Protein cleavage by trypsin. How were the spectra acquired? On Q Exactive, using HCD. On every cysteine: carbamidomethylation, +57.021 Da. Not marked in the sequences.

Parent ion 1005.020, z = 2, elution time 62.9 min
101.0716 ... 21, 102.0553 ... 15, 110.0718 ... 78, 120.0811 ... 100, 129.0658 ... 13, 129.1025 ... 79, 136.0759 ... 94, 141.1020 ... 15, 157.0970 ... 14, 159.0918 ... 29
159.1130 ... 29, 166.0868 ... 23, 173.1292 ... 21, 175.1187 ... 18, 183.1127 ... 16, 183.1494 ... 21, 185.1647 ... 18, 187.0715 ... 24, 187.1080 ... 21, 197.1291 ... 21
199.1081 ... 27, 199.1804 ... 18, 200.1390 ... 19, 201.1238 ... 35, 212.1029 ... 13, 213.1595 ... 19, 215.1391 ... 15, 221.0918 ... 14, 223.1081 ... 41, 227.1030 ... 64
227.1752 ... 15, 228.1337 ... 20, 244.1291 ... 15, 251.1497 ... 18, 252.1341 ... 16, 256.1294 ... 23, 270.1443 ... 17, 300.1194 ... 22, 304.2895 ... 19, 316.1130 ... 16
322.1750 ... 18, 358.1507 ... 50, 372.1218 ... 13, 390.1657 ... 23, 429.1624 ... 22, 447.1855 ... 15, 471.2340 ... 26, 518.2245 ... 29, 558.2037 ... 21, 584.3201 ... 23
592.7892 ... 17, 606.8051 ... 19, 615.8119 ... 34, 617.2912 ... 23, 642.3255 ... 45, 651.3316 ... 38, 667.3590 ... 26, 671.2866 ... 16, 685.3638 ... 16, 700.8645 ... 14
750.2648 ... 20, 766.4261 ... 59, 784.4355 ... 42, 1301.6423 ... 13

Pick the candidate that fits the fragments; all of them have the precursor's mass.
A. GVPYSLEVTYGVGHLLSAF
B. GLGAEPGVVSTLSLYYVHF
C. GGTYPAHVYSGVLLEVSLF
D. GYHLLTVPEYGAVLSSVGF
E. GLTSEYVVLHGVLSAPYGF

GYHLLTVPEYGAVLSSVGF, option D. b and y ions with a match: 2 for A, 2 for B, 1 for C, 13 for D and 2 for E.

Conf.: 99%
Annotation: 101.0716 (internal GA-CO) | 102.0553 (imm. E) | 110.0718 (imm. H) | 120.0811 (imm. F) | 129.0658 (internal GA) | 129.1025 (internal VG-CO) | 136.0759 (imm. Y) | 157.0970 (internal VG) | 159.1130 (internal SV-CO) | 166.0868 (y_1) | 173.1292 (internal TV-CO) | 183.1127 (internal TV-H2O) | 185.1647 (internal VL-CO) | 187.1080 (internal SV) | 197.1291 (internal VP) | 199.1081 (internal PE-CO) | 199.1804 (internal LL-CO) | 201.1238 (internal TV) | 213.1595 (internal VL) | 215.1391 (internal LT) | 221.0918 (b_2) | 223.1081 (y_2) | 227.1030 (internal PE) | 227.1752 (internal LL) | 228.1337 (internal GAV) | 244.1291 (internal SVG) | 251.1497 (internal HL) | 322.1750 (y_3) | 358.1507 (b_3) | 390.1657 (internal PEY) | 447.1855 (internal PEYG) | 471.2340 (b_4) | 518.2245 (internal PEYGA) | 584.3201 (b_5) | 606.8051 (b_11-H2O(2+)) | 615.8119 (b_11(2+)) | 617.2912 (internal PEYGAV) | 642.3255 (b_12-H2O(2+)) | 651.3316 (b_12(2+)) | 667.3590 (b_6-H2O) | 685.3638 (b_6) | 700.8645 (b_13(2+)) | 766.4261 (b_7-H2O) | 784.4355 (b_7) | 1301.6423 (b_12)